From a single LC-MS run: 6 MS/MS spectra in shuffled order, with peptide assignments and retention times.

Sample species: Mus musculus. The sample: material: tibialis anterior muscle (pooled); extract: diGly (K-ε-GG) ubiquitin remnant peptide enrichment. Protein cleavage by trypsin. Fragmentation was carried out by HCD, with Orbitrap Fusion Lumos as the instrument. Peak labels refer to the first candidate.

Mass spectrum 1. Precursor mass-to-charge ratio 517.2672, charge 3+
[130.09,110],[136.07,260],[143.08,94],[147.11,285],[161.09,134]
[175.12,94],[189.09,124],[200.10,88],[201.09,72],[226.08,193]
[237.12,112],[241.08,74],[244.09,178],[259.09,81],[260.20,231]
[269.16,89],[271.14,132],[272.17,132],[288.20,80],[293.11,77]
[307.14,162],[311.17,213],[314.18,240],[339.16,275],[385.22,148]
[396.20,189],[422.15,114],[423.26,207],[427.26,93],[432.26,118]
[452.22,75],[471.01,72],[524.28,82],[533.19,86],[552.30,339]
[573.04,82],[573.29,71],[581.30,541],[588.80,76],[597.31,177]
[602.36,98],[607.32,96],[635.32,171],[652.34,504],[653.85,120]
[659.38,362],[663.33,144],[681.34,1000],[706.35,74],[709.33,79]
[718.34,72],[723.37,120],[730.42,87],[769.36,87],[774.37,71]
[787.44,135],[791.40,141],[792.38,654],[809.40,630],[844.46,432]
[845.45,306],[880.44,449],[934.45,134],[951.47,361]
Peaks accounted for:
mz,ion
147.11,y1+
260.20,y2+
423.26,y3+
552.30,y4+
681.34,y5+
809.40,y6+
880.44,y7+
951.47,y8+
597.31,y9++
653.85,y10++
244.09,b2+
130.09,y1-NH3+
663.33,y5-H2O+
791.40,y6-H2O+
792.38,y6-NH3+
396.20,y6-H2O++
934.45,y8-NH3+
226.08,b2-H2O+
339.16,b3-H2O+
581.30,b4-H2O+
652.34,b5-H2O+
723.37,b6-H2O+
143.08,internal AA
200.10,internal AQ
241.08,internal EE-H2O
259.09,internal EE
271.14,internal AAQ
293.11,internal EY
314.18,internal K(+114.04)A
385.22,internal K(+114.04)AA
422.15,internal EEY
427.26,internal LK(+114.04)A
136.07,imm Y
What it could be:
  ENLK(+114.04)AAQEEYIK (0.99)
Likely interfering peptide: TSGGAGGLGSLR (2+, m/z 516.78): y1+ 175.12, b2+ 189.09, y2+ 288.20, y4+ 432.26, y6+ 602.36, y7+ 659.38, y8+ 730.42, y9+ 787.44, y10+ 844.46
Elution time: 37.7 minutes

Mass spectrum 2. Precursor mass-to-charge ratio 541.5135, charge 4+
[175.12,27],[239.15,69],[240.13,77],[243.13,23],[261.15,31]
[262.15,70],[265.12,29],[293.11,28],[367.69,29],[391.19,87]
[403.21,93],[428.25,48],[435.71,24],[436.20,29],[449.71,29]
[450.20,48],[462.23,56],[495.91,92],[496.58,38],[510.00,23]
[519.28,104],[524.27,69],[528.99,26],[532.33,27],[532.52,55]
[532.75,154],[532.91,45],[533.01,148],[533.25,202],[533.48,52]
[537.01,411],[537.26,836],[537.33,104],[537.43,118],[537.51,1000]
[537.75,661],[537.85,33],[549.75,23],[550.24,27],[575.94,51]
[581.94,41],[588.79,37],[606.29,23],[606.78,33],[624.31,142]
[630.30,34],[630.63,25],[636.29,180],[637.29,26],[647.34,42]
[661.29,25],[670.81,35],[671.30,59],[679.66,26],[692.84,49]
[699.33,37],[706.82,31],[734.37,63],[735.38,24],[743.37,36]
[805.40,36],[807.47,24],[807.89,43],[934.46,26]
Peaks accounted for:
mz,ion
175.12,y1+
262.15,y2+
391.19,y3+
519.28,y4+
647.34,y5+
734.37,y6+
367.69,y6++
805.40,y7+
403.21,y7++
934.46,y8+
524.27,y9++
588.79,y10++
624.31,y11++
692.84,y12++
462.23,y12+++
743.37,y13++
495.91,y13+++
807.89,y14++
581.94,y15+++
636.29,y16+++
239.15,b2-H2O+
240.13,b2-NH3+
661.29,b5-NH3+
449.71,b7-H2O++
450.20,b7-NH3++
549.75,b9-H2O++
550.24,b9-NH3++
606.29,b10-H2O++
606.78,b10-NH3++
670.81,b11-H2O++
671.30,b11-NH3++
706.82,b12-NH3++
537.01,precursor-H2O++++
537.26,precursor-NH3++++
243.13,internal EL
265.12,internal YE-CO
293.11,internal YE
537.51,precursor-NH3++++ isotope
537.75,precursor-NH3++++ 2nd isotope
What it could be:
  QKYEETHAELEASQKESR (0.99)
Elution time: 24.5 minutes

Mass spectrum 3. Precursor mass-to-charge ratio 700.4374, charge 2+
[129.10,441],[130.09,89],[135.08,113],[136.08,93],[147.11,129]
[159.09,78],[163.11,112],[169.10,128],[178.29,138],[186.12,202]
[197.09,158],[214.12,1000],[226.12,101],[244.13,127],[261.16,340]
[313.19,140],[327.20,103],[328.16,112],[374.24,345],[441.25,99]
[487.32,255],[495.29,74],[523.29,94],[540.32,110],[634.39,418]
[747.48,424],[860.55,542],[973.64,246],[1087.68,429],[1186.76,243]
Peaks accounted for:
mz,ion
147.11,y1+
261.16,y2+
374.24,y3+
487.32,y4+
634.39,y5+
747.48,y6+
860.55,y7+
973.64,y8+
1087.68,y9+
1186.76,y10+
214.12,b2+
313.19,b3+
540.32,b5+
129.10,y1-H2O+
130.09,y1-NH3+
244.13,y2-NH3+
197.09,b2-NH3+
523.29,b5-NH3+
186.12,a2+
327.20,internal VNL
328.16,internal NVN
441.25,internal NVNL
What it could be:
  VNVNLLIFLLNK (0.99)
Elution time: 86.1 minutes

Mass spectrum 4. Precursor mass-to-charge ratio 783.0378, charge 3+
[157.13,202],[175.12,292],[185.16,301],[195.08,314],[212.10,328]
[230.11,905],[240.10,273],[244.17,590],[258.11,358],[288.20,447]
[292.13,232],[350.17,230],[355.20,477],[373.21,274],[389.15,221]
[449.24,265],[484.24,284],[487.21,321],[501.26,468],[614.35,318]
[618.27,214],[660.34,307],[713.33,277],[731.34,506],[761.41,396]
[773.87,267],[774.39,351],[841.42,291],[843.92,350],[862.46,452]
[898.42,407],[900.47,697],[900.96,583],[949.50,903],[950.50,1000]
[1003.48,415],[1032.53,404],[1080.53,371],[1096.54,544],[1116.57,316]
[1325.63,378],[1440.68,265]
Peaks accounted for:
mz,ion
244.17,y2+
373.21,y3+
501.26,y4+
614.35,y5+
761.41,y6+
862.46,y7+
949.50,y8+
1096.54,y9+
1325.63,y11+
230.11,b2+
487.21,b4+
618.27,b5+
731.34,b6+
355.20,y3-H2O+
484.24,y4-NH3+
1032.53,y9-CH4SO+
212.10,b2-H2O+
713.33,b6-H2O+
240.10,internal QE-H2O
258.11,internal QE
292.13,internal YQ
389.15,internal QEM
449.24,internal STFI
950.50,y8+ isotope
What it could be:
  TQQEMLYQTQM(+15.99)STFIQEPK (0.99)
Elution time: 54.0 minutes

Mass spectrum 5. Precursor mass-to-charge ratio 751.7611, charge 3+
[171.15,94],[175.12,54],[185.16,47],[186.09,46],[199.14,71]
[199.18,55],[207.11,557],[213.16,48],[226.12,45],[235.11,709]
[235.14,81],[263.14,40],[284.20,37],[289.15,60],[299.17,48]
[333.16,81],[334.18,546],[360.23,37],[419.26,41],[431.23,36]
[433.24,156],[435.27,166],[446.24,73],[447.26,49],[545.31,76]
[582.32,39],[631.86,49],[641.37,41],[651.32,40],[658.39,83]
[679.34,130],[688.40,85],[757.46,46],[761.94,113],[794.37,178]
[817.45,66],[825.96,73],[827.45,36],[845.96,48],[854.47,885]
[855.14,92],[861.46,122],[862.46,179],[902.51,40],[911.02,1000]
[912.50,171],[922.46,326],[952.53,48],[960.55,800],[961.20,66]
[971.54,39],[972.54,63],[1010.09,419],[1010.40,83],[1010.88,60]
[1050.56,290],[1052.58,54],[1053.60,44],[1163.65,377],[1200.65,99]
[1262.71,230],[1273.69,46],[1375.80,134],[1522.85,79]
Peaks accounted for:
mz,ion
175.12,y1+
435.27,y3+
679.34,y5+
794.37,y6+
922.46,y7+
1050.56,y8+
1163.65,y9+
582.32,y9++
1262.71,y10+
631.86,y10++
1375.80,y11+
688.40,y11++
1522.85,y12+
761.94,y12++
825.96,y13++
854.47,y14++
911.02,y15++
960.55,y16++
1010.09,y17++
235.11,b2+
334.18,b3+
433.24,b4+
817.45,y13-NH3++
845.96,y14-NH3++
902.51,y15-NH3++
861.46,b8-NH3+
207.11,a2+
171.15,internal VV-CO
185.16,internal VL-CO
186.09,internal GQ
199.14,internal VV
213.16,internal VL
235.14,internal YV-CO
263.14,internal YV
299.17,internal LGQ
333.16,internal GQF
360.23,internal FLV
446.24,internal LGQF
What it could be:
  AYVVLGQFLVLKKDEDLFR (0.99)
Elution time: 74.0 minutes

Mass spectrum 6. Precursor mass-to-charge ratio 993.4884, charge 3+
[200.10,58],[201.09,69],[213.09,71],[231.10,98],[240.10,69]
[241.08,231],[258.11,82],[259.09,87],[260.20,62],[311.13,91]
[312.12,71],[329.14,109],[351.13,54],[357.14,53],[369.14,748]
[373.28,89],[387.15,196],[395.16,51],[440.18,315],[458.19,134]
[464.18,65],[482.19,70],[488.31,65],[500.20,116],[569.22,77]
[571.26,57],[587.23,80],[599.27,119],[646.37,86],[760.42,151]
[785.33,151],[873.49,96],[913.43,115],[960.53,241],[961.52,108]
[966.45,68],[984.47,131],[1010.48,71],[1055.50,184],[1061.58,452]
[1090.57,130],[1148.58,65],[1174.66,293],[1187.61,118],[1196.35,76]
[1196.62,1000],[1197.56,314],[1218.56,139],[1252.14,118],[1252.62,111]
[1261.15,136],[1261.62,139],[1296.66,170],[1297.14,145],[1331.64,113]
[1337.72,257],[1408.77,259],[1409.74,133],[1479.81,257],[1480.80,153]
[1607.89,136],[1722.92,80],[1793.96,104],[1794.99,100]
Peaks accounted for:
mz,ion
260.20,y2+
373.28,y3+
488.31,y4+
646.37,y6+
760.42,y7+
873.49,y8+
960.53,y9+
1061.58,y10+
1174.66,y11+
1337.72,y12+
1408.77,y13+
1479.81,y14+
1607.89,y15+
1722.92,y16+
1793.96,y17+
1090.57,y21++
1196.62,y23++
1261.15,y24++
1296.66,y25++
259.09,b2+
387.15,b3+
458.19,b4+
587.23,b5+
1187.61,y23-H2O++
1252.14,y24-H2O++
1252.62,y24-NH3++
241.08,b2-H2O+
369.14,b3-H2O+
440.18,b4-H2O+
569.22,b5-H2O+
231.10,a2+
200.10,internal QA
201.09,internal AE
213.09,internal PD
240.10,internal EQ-H2O
258.11,internal EQ
311.13,internal EQA-H2O
329.14,internal EQA
500.20,internal PDGTE
599.27,internal PDGTEV
What it could be:
  EEQAEPDGTEVADKAAYLTSLNSADLLK (0.99)
Elution time: 65.6 minutes